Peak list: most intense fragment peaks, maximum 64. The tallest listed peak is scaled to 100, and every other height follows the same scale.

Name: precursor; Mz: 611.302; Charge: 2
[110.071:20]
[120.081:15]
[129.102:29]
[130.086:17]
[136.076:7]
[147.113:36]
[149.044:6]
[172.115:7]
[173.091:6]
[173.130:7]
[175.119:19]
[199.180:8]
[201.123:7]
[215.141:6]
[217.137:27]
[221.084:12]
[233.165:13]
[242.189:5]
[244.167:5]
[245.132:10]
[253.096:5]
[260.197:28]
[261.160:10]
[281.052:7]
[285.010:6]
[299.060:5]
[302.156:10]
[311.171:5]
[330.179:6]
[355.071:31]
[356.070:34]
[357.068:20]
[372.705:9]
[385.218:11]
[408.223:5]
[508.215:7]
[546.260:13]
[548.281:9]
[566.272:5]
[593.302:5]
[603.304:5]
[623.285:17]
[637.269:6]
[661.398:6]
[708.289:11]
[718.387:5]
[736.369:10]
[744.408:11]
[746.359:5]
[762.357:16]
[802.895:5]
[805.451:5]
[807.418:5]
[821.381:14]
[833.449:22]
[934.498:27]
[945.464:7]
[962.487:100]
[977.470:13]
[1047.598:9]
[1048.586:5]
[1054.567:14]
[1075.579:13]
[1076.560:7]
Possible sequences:
  MLGVLAESC(cam)GGK (confidence 0.99)
Modifications: carbamidomethylation on C9
Calculated mass: 1220.5893 Da
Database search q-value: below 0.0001
Observed mass: 1220.589 Da
Marked peaks: 129.102 is y(1)-H2O, 130.086 is y(1)-NH3, 147.113 is y(1), 217.137 is a(2), 245.132 is b(2), 261.160 is y(3), 302.156 is b(3), 508.215 is y(5), 637.269 is y(6), 708.289 is y(7), 821.381 is y(8), 977.470 is y(10)

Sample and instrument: The sample was prepared from Bos taurus. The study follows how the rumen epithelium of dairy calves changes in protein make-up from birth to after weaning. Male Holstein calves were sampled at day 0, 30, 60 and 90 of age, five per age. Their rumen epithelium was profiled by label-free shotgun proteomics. Sample conditions: strain: Holstein; material: rumen epithelium. The proteins had been digested by trypsin. Measured on Q Exactive HF (HCD).